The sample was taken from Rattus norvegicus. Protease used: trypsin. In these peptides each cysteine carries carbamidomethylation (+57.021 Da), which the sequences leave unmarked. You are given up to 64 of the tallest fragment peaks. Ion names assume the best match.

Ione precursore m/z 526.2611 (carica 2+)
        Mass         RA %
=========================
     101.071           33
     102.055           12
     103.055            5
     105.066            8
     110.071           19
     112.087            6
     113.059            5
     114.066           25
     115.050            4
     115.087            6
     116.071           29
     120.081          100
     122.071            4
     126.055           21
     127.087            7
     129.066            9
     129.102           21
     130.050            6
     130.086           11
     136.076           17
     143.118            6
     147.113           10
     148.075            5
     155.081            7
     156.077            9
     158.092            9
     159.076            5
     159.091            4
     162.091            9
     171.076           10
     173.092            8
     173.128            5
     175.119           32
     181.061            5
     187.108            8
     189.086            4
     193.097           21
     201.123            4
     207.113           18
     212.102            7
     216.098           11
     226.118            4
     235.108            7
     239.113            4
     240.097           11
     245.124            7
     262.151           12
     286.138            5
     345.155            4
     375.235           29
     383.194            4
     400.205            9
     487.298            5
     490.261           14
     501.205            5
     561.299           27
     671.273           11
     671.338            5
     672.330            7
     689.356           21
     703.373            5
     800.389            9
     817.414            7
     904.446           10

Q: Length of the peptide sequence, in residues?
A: It has 9 residues.

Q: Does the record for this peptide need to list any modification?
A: No, none to report.

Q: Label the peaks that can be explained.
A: [(175.119, "y(1)"), (262.151, "y(2)"), (375.235, "y(3)"), (490.261, "y(4)"), (561.299, "y(5)"), (689.356, "y(6)"), (817.414, "y(7)"), (904.446, "y(8)"), (235.108, "b(2)"), (158.092, "y(1)-NH3"), (245.124, "y(2)-NH3"), (672.330, "y(6)-NH3"), (800.389, "y(7)-NH3"), (400.205, "y(7)-H2O(2+)"), (345.155, "b(3)-H2O"), (207.113, "a(2)"), (173.128, "internal LS-CO"), (201.123, "internal LS"), (216.098, "internal SQ"), (101.071, "Imm-Q"), (112.087, "Imm-R-NH3"), (120.081, "Imm-F")]

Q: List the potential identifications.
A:
1. FSQQADLSR, very strong

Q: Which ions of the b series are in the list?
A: b2.

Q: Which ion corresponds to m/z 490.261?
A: m/z: 490.261 | Ion: y(4) | Description: the last 4 residues (DLSR), charge 1+

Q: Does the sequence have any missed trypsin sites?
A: No missed cleavages.

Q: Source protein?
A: Serine protease inhibitor 2.1 (P09005), residues 134 to 142; number of other genes with the same peptide: 5.